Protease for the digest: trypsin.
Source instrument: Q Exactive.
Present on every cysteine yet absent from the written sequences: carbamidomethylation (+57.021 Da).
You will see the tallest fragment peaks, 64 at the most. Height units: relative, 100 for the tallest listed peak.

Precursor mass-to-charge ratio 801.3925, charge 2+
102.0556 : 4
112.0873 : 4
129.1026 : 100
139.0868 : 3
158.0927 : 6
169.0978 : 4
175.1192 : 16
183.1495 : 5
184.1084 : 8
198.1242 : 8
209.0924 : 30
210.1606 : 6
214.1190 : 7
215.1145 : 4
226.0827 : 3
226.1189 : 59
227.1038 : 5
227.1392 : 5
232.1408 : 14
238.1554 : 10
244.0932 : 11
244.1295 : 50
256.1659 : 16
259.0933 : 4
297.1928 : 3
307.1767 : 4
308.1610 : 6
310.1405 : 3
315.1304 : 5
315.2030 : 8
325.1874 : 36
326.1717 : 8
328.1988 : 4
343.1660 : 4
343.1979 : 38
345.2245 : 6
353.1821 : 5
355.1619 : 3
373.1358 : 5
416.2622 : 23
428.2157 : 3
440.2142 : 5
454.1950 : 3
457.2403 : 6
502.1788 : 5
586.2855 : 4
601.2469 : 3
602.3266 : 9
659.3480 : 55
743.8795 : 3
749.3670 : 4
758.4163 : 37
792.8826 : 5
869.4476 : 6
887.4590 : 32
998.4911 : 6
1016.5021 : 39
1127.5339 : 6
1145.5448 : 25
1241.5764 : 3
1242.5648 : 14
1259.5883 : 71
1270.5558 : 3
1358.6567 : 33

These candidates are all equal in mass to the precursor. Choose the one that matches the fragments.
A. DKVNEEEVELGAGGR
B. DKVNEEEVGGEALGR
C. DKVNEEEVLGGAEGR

Selected: B, DKVNEEEVGGEALGR. The number of matched b and y ions is 15 for A, 17 for B and 15 for C.

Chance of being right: 0.99
Peak assignments: 175.1192 is y1 +R, 232.1408 is y2 +G, 345.2245 is y3 +L, 416.2622 is y4 +A, 602.3266 is y6 +GE, 659.3480 is y7 +G, 758.4163 is y8 +V, 887.4590 is y9 +E, 1016.5021 is y10 +E, 1145.5448 is y11 +E, 1259.5883 is y12 +N, 1358.6567 is y13 +V, 743.8795 is y14^2 +K, 244.1295 is b2 +DK, 343.1979 is b3 +V, 457.2403 is b4 +N, 586.2855 is b5 +E, 158.0927 is y1-NH3, 215.1145 is y2-NH3, 328.1988 is y3-NH3, 869.4476 is y9-H2O, 998.4911 is y10-H2O, 1127.5339 is y11-H2O, 1241.5764 is y12-H2O, 1242.5648 is y12-NH3, 226.1189 is b2-H2O, 227.1038 is b2-NH3, 325.1874 is b3-H2O, 326.1717 is b3-NH3, 440.2142 is b4-NH3, 315.2030 is a3, 792.8826 is parent-NH3^2, 214.1190 is internal-VN, 226.0827 is internal-NE-H2O, 244.0932 is internal-NE, 259.0933 is internal-EE, 315.1304 is internal-GGEA, 373.1358 is internal-NEE, 502.1788 is internal-NEEE, 102.0556 is E immonium, 112.0873 is R-NH3 immonium